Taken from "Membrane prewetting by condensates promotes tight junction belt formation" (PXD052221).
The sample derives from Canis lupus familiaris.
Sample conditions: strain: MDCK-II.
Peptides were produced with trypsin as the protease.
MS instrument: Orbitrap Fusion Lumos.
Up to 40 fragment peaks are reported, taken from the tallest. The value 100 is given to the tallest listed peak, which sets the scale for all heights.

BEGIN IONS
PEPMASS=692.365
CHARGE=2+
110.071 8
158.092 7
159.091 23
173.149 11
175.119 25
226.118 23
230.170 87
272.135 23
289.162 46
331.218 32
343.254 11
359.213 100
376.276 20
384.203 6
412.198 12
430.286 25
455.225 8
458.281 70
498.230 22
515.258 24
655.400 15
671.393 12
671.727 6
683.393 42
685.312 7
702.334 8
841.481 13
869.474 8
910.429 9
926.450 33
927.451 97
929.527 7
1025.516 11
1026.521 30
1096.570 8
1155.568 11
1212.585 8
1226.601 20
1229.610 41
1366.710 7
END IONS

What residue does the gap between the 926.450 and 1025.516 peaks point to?
Observed difference: 99.066. Matching residue: valine (V). Residue mass: 99.068.

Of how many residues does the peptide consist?
It contains 9 residues.

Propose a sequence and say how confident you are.
* (tmt)-EVPQWPENR [99%]

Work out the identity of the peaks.
175.119 y1 | 289.162 y2 | 515.258 y4 | 926.450 y7 | 1025.516 y8 | 359.213 b1 | 458.281 b2 | 683.393 b4 | 869.474 b5 | 158.092 y1-NH3 | 272.135 y2-NH3 | 498.230 y4-NH3 | 331.218 a1 | 430.286 a2 | 655.400 a4 | 841.481 a5 | 226.118 internal-PQ | 412.198 internal-PQW | 159.091 W immonium | 230.170 whole tag

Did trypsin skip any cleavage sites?
Zero.